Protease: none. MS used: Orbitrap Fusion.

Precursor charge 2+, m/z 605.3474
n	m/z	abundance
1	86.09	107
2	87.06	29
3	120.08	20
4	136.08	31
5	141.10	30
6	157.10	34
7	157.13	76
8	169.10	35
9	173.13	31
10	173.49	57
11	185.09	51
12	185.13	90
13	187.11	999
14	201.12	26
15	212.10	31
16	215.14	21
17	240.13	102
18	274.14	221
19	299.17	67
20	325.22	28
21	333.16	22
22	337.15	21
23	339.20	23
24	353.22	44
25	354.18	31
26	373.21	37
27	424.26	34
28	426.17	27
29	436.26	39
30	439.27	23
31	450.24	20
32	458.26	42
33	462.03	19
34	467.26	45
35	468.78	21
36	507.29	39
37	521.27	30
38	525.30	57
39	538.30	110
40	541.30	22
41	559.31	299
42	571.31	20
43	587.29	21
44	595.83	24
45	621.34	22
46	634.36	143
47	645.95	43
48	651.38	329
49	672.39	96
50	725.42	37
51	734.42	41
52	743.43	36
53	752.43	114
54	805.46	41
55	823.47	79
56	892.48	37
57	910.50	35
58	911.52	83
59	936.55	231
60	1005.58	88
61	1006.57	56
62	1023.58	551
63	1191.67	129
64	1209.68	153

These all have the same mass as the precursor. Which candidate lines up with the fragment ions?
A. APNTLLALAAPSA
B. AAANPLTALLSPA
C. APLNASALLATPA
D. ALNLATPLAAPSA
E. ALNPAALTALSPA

E, namely ALNPAALTALSPA. Looking at matched b and y ions, we get 3 for A, 7 for B, 5 for C, 5 for D and 16 for E.

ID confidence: 99%
Matched peaks: 187.11 y2; 274.14 y3; 458.26 y5; 559.31 y6; 672.39 y7; 743.43 y8; 911.52 y10; 185.13 b2; 299.17 b3; 467.26 b5; 538.30 b6; 651.38 b7; 752.43 b8; 823.47 b9; 936.55 b10; 1023.58 b11; 169.10 y2-H2O; 541.30 y6-H2O; 725.42 y8-H2O; 450.24 b5-NH3; 521.27 b6-NH3; 634.36 b7-NH3; 734.42 b8-H2O; 805.46 b9-H2O; 1005.58 b11-H2O; 1006.57 b11-NH3; 157.13 a2; 439.27 a5; 1209.68 prec; 157.10 int. SP-CO; 173.13 int. LS-CO; 185.09 int. SP; 201.12 int. LS; 212.10 int. NP; 215.14 int. LT; 240.13 int. PAA; 353.22 int. PAAL; 354.18 int. NPAA; 373.21 int. TALS; 525.30 int. PAALTA; 86.09 imm(L/I); 87.06 imm(N)